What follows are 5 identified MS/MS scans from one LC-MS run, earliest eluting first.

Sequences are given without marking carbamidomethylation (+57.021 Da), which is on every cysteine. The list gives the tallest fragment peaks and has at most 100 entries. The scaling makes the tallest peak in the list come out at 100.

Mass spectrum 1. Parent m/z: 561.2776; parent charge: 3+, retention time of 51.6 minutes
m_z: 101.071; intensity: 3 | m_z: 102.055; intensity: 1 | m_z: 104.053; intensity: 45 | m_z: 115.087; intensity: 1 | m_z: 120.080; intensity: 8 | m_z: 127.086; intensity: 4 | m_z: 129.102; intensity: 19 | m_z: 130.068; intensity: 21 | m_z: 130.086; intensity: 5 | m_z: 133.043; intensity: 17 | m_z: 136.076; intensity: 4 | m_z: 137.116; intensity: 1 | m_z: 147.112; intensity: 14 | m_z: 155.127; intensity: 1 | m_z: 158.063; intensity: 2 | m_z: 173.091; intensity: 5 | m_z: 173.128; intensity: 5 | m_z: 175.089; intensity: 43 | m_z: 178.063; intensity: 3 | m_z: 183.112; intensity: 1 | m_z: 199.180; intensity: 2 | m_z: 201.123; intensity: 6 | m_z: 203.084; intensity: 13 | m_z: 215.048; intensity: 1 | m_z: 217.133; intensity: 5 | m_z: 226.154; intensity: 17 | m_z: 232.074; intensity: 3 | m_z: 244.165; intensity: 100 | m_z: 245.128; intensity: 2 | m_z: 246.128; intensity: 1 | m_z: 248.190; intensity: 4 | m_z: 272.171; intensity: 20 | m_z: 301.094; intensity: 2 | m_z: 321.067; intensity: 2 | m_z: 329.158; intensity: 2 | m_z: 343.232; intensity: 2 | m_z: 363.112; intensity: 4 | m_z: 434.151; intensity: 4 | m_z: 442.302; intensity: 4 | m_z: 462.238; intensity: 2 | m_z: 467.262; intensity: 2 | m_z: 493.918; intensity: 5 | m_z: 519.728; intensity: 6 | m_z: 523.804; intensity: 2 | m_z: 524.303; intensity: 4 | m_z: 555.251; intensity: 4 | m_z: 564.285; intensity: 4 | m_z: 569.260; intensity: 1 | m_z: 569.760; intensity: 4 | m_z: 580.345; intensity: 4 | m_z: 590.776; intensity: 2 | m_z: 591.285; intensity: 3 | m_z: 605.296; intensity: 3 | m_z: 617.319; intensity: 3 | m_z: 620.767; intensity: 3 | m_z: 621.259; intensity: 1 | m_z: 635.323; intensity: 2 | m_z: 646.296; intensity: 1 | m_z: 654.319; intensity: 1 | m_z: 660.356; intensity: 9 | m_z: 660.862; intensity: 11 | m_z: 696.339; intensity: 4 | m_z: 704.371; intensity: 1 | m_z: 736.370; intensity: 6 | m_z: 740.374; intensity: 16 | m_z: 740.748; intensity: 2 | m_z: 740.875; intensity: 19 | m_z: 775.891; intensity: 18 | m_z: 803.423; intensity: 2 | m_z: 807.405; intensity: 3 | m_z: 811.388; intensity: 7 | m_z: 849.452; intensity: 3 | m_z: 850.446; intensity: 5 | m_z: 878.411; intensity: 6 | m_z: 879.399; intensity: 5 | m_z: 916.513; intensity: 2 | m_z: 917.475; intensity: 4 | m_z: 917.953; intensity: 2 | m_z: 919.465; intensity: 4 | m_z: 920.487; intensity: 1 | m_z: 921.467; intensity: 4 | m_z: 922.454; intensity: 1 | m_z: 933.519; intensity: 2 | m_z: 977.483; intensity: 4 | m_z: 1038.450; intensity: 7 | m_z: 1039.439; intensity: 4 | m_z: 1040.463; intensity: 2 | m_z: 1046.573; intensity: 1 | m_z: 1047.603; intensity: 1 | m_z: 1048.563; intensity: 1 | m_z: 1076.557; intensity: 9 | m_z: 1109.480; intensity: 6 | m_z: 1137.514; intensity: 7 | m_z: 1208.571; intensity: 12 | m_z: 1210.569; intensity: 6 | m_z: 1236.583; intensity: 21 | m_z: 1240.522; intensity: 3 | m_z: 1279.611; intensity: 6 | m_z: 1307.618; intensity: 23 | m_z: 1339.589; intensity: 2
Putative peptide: MACCLLYRGDVVPK (high, 99%)
Calculated mass: 1680.8150 Da
Precursor mass error: -2.4 ppm
Peak labels:
104.053,imm(M)
129.102,y1-H2O
130.086,y1-NH3
133.043,imm(C(cam))
136.076,imm(Y)
147.112,y1
175.089,a2
203.084,b2
226.154,y2-H2O
232.074,internal-AC
244.165,y2
321.067,internal-CC
329.158,internal-RGD
343.232,y3
363.112,b3
434.151,internal-CCL
442.302,y4
467.262,y8^2+
493.918,y12^3+
523.804,y9^2+
580.345,y10^2+
620.767,b10^2+
660.356,y11^2+
660.862,y11^2+ isotope
740.374,y12^2+
740.875,y12^2+ isotope
775.891,y13^2+
933.519,y8
1240.522,b10
1339.589,b11

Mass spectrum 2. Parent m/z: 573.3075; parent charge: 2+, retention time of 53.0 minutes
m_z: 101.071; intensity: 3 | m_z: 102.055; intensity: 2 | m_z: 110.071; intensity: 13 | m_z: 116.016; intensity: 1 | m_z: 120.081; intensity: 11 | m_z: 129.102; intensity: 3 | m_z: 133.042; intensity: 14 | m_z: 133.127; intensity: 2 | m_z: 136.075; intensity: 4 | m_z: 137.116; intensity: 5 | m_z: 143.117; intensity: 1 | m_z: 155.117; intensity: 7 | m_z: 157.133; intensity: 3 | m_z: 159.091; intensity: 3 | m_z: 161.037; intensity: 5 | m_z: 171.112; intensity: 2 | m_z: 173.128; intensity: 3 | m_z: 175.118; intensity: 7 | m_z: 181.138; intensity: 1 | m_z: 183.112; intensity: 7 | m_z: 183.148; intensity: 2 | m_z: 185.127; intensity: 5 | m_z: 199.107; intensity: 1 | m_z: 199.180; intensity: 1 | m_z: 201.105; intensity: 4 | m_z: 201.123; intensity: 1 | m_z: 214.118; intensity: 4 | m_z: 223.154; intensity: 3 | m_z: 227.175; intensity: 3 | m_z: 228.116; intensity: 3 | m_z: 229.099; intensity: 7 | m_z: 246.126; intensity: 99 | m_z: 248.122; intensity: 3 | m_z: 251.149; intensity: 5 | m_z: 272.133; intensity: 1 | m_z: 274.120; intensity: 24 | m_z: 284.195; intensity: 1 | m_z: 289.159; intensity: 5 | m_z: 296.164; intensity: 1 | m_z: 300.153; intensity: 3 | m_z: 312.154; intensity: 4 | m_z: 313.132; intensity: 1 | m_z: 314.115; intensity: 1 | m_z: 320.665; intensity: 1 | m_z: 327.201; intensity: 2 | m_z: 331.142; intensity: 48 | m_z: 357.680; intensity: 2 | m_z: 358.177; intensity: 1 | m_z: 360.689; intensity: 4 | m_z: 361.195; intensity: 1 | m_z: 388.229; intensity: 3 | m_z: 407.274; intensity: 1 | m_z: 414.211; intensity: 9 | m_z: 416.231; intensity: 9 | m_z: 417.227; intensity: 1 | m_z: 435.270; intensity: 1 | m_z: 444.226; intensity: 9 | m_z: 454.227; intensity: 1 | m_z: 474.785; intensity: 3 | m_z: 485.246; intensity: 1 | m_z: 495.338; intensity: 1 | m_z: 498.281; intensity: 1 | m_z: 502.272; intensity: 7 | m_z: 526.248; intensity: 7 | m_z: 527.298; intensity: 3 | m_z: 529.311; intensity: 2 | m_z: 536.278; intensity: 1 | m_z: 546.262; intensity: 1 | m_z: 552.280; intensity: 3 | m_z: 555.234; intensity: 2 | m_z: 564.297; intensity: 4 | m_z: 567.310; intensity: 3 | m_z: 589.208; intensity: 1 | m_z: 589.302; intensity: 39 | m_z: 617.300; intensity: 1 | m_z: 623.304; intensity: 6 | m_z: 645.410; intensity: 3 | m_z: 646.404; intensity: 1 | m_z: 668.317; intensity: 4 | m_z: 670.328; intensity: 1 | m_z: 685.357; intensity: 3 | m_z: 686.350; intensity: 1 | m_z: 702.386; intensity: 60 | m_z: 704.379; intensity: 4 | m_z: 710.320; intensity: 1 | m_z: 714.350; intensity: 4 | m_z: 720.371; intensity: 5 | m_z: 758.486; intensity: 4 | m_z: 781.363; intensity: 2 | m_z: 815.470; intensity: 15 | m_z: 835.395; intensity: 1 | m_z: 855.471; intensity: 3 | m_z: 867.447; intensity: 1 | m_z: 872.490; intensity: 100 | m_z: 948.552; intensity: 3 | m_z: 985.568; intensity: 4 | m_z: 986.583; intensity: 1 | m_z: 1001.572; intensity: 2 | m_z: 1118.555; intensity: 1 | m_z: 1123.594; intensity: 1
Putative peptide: CLGLLSNVNR (high, 99%)
Calculated mass: 1144.6023 Da
Precursor mass error: -1.6 ppm
Peak labels:
133.042,a1
143.117,internal-LG-CO
171.112,internal-LG
173.128,internal-LS-CO
175.118,y1
183.112,internal-LS-H2O
199.180,internal-LL-CO
201.123,internal-LS
214.118,internal-NV
227.175,internal-LL
246.126,a2
272.133,y2-NH3
274.120,b2
284.195,internal-LGL
289.159,y2
313.132,b3-H2O
331.142,b3
388.229,y3
416.231,a4
444.226,b4
485.246,y4-NH3
502.272,y4
564.297,p-H2O^2+
589.302,y5
685.357,y6-NH3
702.386,y6
815.470,y7
855.471,y8-NH3
872.490,y8
985.568,y9

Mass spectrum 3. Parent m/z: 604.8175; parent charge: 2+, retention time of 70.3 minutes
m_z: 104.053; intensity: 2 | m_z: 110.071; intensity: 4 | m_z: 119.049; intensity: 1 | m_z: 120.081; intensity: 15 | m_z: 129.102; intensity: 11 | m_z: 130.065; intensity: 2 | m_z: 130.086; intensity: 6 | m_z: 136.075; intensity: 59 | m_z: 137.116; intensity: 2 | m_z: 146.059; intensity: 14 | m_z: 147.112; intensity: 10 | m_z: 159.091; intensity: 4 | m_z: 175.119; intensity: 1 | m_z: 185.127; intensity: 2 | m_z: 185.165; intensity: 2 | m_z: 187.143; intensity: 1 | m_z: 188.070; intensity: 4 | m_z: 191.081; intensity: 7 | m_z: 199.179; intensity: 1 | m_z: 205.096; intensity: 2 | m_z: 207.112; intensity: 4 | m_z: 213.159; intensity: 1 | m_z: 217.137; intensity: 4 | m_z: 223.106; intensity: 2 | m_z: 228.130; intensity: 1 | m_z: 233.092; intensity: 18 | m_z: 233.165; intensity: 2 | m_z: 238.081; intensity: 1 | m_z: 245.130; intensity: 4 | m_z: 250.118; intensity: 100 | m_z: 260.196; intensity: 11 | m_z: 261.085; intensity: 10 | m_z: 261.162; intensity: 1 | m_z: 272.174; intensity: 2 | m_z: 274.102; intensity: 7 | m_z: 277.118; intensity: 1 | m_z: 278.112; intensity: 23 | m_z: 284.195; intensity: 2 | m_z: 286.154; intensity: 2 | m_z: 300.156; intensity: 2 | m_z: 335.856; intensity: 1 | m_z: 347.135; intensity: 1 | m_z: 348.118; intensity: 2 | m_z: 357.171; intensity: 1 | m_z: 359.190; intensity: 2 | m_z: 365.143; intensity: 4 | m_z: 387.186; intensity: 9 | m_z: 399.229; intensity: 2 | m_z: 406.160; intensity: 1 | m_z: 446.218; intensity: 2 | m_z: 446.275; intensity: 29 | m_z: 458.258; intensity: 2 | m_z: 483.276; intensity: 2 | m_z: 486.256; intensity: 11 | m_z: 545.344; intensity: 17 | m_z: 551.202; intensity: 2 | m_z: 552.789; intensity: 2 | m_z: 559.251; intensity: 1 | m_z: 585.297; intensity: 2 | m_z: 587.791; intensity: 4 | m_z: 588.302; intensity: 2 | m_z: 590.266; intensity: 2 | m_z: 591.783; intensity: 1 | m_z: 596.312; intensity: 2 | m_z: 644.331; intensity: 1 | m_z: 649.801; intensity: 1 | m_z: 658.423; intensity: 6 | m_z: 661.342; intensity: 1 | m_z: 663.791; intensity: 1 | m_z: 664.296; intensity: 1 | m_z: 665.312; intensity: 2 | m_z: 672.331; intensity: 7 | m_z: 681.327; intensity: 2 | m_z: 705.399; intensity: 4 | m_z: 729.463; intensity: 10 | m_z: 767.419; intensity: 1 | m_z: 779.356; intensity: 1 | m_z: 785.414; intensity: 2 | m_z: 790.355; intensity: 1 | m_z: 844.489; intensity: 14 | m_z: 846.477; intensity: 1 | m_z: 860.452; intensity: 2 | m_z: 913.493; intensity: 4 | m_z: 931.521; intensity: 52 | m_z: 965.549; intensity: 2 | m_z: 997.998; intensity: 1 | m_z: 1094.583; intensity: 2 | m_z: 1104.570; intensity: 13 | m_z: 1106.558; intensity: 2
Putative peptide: NYSDAIVWLK (high, 99%)
Calculated mass: 1207.6237 Da
Precursor mass error: -2.7 ppm
Species: Homo sapiens
Peak labels:
129.102,y1-H2O
130.086,y1-NH3
136.075,imm(Y)
147.112,y1
159.091,imm(W)
185.127,internal-AI
185.165,internal-IV-CO
213.159,internal-IV
250.118,a2
260.196,y2
261.085,b2-NH3
274.102,internal-SDA
278.112,b2
284.195,internal-AIV
286.154,internal-VW
300.156,internal-DAI
347.135,b3-H2O
348.118,b3-NH3
365.143,b3
387.186,internal-SDAI
446.275,y3
545.344,y4
551.202,b5
658.423,y5
664.296,b6
729.463,y6
844.489,y7
931.521,y8
1094.583,y9

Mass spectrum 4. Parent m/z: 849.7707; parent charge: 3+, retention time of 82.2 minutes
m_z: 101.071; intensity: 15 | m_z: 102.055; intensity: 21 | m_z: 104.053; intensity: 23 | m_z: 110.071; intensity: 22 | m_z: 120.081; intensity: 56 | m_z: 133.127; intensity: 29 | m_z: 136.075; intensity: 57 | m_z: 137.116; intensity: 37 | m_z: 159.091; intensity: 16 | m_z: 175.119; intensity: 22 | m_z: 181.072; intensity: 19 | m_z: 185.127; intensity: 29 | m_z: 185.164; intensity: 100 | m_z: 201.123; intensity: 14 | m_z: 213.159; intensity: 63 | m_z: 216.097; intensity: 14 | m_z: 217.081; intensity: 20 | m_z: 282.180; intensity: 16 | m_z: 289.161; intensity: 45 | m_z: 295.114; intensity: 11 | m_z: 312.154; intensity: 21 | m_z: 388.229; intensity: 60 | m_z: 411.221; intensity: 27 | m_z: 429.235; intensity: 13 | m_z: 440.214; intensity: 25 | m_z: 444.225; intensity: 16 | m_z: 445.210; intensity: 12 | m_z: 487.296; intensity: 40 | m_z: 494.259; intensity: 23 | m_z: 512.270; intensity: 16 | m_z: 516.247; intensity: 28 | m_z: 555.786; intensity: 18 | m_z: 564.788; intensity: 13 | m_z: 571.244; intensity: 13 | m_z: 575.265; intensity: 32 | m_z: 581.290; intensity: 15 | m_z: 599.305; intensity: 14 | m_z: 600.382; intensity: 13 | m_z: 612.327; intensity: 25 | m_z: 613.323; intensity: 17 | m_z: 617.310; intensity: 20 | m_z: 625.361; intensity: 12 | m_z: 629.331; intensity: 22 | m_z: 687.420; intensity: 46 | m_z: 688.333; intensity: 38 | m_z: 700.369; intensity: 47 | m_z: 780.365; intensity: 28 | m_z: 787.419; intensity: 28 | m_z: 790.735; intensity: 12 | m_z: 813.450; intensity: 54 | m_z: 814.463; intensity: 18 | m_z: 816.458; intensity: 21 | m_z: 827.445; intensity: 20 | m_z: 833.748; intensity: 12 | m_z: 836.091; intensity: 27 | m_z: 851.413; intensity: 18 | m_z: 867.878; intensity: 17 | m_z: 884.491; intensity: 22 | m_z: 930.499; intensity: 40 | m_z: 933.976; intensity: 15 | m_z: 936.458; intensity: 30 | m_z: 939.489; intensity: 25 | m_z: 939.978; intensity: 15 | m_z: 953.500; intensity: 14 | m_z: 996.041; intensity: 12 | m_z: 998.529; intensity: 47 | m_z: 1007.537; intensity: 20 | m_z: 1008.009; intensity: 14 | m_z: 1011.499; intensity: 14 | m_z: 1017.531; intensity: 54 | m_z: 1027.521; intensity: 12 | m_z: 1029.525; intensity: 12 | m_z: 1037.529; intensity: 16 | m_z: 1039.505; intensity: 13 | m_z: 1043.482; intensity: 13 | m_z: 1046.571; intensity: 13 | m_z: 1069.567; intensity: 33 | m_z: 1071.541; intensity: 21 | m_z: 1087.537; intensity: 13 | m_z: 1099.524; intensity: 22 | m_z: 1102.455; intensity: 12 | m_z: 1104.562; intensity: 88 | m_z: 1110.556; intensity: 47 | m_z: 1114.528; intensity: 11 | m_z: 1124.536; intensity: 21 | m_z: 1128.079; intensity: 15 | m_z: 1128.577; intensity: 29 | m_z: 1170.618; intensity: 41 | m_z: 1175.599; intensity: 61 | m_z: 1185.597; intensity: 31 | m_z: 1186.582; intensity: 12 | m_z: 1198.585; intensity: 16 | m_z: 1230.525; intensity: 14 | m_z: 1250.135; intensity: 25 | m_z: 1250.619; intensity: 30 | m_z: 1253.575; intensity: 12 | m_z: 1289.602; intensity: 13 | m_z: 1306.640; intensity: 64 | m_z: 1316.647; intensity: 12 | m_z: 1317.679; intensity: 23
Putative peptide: VISESTPIAETIMASSNESLVVNR (high, 99%)
Calculated mass: 2546.2898 Da
Precursor mass error: +0.2 ppm
Species: Homo sapiens
Peak labels:
102.055,imm(E)
104.053,imm(M)
175.119,y1
185.164,a2
213.159,b2
282.180,b3-H2O
289.161,y2
388.229,y3
411.221,b4-H2O
429.235,b4
487.296,y4
512.270,internal-PIAET
599.305,b6-H2O
600.382,y5
617.310,b6
687.420,y6
816.458,y7
827.445,b8
930.499,y8
1008.009,y19-NH3^2+
1017.531,y9
1027.521,b10
1087.537,y10-NH3
1104.562,y10
1110.556,b11-H2O
1128.577,b11
1175.599,y11
1289.602,y12-NH3
1306.640,y12

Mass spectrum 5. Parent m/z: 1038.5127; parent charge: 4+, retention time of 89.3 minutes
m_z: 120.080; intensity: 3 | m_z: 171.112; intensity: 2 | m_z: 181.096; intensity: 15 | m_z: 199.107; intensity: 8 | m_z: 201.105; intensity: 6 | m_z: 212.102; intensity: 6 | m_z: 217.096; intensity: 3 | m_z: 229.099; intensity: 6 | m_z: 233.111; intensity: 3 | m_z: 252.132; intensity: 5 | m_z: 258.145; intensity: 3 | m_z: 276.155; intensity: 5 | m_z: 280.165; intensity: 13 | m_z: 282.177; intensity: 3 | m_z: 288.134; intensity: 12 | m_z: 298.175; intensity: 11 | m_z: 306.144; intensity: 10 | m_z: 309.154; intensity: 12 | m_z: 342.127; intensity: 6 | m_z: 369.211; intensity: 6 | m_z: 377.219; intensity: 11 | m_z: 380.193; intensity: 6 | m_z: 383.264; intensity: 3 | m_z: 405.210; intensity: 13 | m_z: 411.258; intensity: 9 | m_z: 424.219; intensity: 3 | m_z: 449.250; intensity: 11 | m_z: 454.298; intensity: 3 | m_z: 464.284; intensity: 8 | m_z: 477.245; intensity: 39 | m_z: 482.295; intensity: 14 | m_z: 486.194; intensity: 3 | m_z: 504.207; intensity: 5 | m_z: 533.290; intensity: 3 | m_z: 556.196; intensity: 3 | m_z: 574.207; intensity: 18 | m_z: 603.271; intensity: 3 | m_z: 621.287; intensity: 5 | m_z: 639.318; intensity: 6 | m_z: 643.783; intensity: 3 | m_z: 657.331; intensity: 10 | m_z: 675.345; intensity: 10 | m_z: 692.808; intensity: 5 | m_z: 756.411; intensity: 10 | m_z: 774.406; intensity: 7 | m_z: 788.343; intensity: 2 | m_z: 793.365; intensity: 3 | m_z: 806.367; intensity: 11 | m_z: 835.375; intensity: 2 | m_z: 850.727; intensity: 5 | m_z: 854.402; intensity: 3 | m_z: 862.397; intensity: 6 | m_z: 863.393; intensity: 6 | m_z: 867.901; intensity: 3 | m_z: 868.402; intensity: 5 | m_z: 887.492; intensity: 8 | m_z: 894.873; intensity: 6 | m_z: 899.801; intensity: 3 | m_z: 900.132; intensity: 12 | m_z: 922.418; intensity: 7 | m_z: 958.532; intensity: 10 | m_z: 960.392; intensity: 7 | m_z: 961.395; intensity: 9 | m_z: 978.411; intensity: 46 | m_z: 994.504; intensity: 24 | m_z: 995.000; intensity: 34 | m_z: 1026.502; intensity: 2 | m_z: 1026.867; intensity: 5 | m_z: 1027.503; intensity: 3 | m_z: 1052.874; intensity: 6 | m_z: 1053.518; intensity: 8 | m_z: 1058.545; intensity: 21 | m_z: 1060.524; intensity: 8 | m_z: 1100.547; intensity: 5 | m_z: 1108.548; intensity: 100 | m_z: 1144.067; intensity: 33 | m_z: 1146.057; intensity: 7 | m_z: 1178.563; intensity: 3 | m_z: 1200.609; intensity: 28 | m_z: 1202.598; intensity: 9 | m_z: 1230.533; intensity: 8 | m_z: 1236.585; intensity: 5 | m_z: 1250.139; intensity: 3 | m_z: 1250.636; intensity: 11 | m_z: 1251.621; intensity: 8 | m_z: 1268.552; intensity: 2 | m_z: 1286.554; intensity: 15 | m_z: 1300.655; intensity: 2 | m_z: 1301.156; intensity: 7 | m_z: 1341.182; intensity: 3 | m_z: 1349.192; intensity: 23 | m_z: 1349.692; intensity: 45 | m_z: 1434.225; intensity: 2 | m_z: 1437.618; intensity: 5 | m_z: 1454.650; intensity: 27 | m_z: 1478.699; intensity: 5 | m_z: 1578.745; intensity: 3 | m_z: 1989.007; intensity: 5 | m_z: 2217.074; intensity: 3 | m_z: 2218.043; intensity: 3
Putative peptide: FSAVSEGQGDPPGGPAPTVLAPMPLAEVELKWEMEKEEK (high, 99%)
Calculated mass: 4150.0279 Da
Precursor mass error: -1.5 ppm
Peak labels:
120.080,imm(F)
171.112,internal-AV
181.096,internal-PT-H2O
199.107,internal-PT
201.105,internal-PM-CO
212.102,internal-PGG
217.096,b2-H2O
229.099,internal-PM
252.132,internal-PPG
258.145,y2-H2O
276.155,y2
280.165,internal-PTV-H2O
288.134,b3-H2O
298.175,internal-PTV
306.144,b3
309.154,internal-PPGG
369.211,internal-APTV
377.219,a4
380.193,internal-PGGPA
405.210,b4
411.258,internal-PTVL
477.245,internal-PPGGPA
482.295,internal-PTVLA
533.290,y4
603.271,b6-H2O
621.287,b6
639.318,internal-PMPLAE
675.345,y10^2+
788.343,b8-H2O
793.365,y6
806.367,b8
863.393,b9
899.801,y23^3+
922.418,y7
960.392,b10-H2O
961.395,b10-NH3
978.411,b10
994.504,y16^2+
995.000,y16^2+ isotope
1058.545,y29^3+
1108.548,y18^2+
1144.067,y19^2+
1200.609,y20^2+
1236.585,y9
1250.139,y21^2+
1268.552,b14-H2O
1286.554,b14
1300.655,y22^2+
1301.156,y22^2+ isotope
1349.192,y23^2+
1349.692,y10
1437.618,b16-NH3
1454.650,b16
1478.699,y11

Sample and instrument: The analysed material came from Homo sapiens. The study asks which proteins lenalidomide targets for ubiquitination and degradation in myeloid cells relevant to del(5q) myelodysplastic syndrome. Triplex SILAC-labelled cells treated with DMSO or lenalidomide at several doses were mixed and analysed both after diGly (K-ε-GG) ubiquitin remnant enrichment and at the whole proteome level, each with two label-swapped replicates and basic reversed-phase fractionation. Recorded for this sample: extract: whole proteome; method: triplex SILAC (light/medium/heavy), basic reversed-phase fractionation, Q Exactive; silac mix: light lenalidomide 1 uM, medium lenalidomide 10 uM, heavy DMSO; fraction: 13. Peptide fragmentation: HCD.